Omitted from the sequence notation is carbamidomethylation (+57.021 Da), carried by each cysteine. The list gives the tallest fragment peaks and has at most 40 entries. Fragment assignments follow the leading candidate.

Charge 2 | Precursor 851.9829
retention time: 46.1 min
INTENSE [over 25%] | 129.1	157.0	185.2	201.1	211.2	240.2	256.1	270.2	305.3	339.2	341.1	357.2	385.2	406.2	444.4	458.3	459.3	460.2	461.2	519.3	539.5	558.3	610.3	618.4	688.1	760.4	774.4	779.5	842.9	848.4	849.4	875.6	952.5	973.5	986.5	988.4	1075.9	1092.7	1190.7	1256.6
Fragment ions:
y3 +SAK	305.3
y4 +T	406.2
y5 +I	519.3
y6 +V	618.4
y8 +GV	774.4
y9 +T	875.6
y10 +I	988.4
y11 +S	1075.9
y12 +D	1190.7
b2 +LA	185.2
b3 +A	256.1
b4 +E	385.2
b10	986.5
y1-H2O	129.1
b6-H2O	610.3
a2	157.0
p-H2O 2+	842.9
ID: LAAEKDSITGVVITSAK
Estimated probability: 99%
Formula: C74H131N19O26
Explained intensity: 44%
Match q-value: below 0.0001
Precursor neutral mass: 1701.951 Da

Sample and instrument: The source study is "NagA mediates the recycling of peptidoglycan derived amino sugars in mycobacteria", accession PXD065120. Source species: Mycolicibacterium smegmatis. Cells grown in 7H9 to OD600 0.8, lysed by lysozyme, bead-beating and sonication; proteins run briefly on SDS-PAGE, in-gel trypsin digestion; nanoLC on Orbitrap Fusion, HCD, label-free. Experimental condition: material: whole cells; medium: Middlebrook 7H9; time: mid-exponential phase (OD600 0.8); genotype: wild type. The digest was prepared with trypsin. The instrument in this experiment was Orbitrap Fusion. Fragments were measured at unit resolution, so match them within 0.5 m/z.